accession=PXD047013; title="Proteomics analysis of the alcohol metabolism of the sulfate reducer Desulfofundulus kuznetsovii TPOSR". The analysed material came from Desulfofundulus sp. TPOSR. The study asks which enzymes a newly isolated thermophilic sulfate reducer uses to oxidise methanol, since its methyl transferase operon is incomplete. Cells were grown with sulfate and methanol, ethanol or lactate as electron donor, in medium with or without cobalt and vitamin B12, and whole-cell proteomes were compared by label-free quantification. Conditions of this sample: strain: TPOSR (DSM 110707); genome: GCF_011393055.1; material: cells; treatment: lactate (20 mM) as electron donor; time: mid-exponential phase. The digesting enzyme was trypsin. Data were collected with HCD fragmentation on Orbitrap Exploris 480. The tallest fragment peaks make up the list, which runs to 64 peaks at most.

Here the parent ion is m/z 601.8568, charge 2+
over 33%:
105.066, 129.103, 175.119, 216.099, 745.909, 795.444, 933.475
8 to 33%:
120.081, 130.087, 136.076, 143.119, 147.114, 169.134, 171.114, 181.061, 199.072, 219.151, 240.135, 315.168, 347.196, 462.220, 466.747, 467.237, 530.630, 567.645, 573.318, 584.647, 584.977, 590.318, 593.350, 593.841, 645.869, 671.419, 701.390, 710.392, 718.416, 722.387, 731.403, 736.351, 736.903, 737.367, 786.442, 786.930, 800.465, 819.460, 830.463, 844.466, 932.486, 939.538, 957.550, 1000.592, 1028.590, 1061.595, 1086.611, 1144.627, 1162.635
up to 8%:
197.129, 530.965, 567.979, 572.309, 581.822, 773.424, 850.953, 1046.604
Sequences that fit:
1. VFREQLALAR - 0.99
Modified residues: none | Chemical formula: C54H91N17O14 | Calculated mass: 1201.6931 Da | Cleavages seen: 6 of 9
Assignments: 175.12 = y1 | 671.42 = y6 | 800.47 = y7 | 773.42 = b6 | 844.47 = b7 | 957.55 = b8 | 1028.59 = b9 | 1086.61 = y9-NH3 | 939.54 = b8-H2O | 219.15 = a2 | 1000.59 = a9 | 120.08 = F immonium